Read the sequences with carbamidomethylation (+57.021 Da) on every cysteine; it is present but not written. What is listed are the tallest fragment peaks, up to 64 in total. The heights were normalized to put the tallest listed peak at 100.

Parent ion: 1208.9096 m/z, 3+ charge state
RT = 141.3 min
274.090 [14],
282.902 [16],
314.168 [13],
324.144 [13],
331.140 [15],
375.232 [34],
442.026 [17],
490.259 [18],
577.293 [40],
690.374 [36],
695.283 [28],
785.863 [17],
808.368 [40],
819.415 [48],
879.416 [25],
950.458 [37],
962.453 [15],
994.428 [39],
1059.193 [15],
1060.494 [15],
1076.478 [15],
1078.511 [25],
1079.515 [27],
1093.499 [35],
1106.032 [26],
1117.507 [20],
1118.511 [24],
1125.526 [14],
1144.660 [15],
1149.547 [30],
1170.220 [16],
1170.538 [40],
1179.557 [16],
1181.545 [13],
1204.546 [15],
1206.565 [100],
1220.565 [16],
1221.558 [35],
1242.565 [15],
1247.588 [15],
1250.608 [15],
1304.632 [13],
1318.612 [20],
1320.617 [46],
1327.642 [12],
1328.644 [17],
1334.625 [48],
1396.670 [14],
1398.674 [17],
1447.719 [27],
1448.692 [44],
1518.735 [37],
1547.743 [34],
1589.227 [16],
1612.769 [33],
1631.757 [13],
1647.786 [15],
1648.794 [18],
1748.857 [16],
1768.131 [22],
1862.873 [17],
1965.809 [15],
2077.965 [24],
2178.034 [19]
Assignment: WHENQIADVQVQVSQNTEALQGAQMEISDLSR
Estimated confidence: probable
Mods: none
Elemental formula: C152H242N46O55S
Calculated monoisotopic mass: 3623.7274 Da
Precursor mass error: -5.6 ppm
Intensity explained: 64%
Cleavages seen: 25 of 31
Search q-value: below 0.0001
From protein: Keratin 18b (LOC115584132, A0A671XAV3)
Assignments: int. EAL = 314.168, b2 = 324.144, int. AQM = 331.140, y3 = 375.232, y4 = 490.259, y5 = 577.293, y6 = 690.374, b5 = 695.283, b6 = 808.368, y7 = 819.415, b7 = 879.416, y8 = 950.458, b8 = 994.428, y9-H2O = 1060.494, b9-NH3 = 1076.478, y9 = 1078.511, y9 13C = 1079.515, b9 = 1093.499, y10 = 1149.547, y11 = 1206.565, b10 = 1221.558, b11 = 1320.617, y12 = 1334.625, y13 = 1447.719, b12 = 1448.692, y14 = 1518.735, b13 = 1547.743, y15 = 1647.786, y15 13C = 1648.794, y16 = 1748.857, y17 = 1862.873, y19 = 2077.965

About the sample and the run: The origin of the sample is Sparus aurata. Proteolysis: trypsin. Source instrument: Q Exactive.